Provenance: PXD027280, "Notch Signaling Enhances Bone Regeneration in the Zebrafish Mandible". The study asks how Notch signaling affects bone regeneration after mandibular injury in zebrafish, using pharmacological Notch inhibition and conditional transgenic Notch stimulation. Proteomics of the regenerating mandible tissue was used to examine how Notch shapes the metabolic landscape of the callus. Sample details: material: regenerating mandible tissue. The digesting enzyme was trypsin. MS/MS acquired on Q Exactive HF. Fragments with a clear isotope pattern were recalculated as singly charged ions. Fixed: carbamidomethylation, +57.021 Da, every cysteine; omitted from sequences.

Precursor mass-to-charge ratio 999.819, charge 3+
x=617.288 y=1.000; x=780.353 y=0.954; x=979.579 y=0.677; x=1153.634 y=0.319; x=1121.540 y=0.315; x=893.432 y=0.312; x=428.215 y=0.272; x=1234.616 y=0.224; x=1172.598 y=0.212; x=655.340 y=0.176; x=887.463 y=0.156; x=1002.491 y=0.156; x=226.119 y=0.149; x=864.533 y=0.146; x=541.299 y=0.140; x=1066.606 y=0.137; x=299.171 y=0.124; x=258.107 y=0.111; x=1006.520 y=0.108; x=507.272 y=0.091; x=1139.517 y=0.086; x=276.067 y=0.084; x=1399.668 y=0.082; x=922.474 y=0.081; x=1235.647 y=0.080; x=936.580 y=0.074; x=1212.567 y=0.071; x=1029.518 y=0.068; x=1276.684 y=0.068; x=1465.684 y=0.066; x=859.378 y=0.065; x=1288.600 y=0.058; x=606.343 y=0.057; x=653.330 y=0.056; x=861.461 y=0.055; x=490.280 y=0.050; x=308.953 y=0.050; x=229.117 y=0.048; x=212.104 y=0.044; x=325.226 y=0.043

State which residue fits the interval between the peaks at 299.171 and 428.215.
For a gap of 129.044, the match is glutamate (E), with residue mass 129.043.

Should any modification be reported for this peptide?
No.

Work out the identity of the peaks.
617.288 y5+; 780.353 y6+ +Y; 893.432 y7+ +L; 1006.520 y8+ +L; 1121.540 y9+ +D; 1234.616 y10+ +I; 299.171 b3+ +AVQ; 428.215 b4+ +E; 541.299 b5+ +I; 655.340 b6+ +N; 1139.517 b10+; 1399.668 b12+ +IF; 212.104 int NP; 229.117 int ID; 258.107 int QE

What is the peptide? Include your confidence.
AVQEINPEEEIFNSYIDLLYPTEDR
Match probability: 99%
Other possibilities: none close

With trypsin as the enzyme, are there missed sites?
Missed sites: 0.

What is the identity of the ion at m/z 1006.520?
mz=1006.520; ion=y8+; description=the last 8 residues (LLYPTEDR), charge 1+

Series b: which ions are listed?
b3, b4, b5, b6, b10 and b12.